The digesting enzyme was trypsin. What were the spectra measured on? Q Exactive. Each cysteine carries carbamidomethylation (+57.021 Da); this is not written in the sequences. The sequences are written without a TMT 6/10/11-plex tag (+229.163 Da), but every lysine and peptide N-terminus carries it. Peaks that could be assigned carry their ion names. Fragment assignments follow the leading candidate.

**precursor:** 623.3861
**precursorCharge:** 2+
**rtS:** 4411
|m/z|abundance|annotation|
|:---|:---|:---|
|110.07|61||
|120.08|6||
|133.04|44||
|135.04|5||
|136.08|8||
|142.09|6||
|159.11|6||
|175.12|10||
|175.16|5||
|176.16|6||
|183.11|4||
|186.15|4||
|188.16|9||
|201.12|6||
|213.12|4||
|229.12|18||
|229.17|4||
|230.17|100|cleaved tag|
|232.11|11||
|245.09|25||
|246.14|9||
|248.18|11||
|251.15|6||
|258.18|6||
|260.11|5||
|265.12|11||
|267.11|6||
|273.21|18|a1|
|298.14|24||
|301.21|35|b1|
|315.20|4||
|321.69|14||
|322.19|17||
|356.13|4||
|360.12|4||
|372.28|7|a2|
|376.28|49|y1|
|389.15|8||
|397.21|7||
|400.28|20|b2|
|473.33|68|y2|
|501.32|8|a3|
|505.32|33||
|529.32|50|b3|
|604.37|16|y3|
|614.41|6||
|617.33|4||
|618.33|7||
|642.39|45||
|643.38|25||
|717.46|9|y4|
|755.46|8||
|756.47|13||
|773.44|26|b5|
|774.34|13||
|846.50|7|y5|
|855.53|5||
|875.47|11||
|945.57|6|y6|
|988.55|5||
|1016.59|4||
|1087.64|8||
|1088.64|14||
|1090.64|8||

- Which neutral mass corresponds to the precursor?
  1244.758 Da; that is (m/z − 1.00728) times 2.

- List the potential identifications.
  AVEIMPK
Certainty: secure
Alternatives: none

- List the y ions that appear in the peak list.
  y1, y2, y3, y4, y5 and y6.

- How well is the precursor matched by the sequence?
  The calculated m/z equals 623.3857; accordingly, the error equals +0.7 ppm.

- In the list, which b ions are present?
  b1, b2, b3 and b5.

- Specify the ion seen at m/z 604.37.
  At m/z 604.37 the ion is y3, which denotes the last 3 residues (MPK), charge 1+.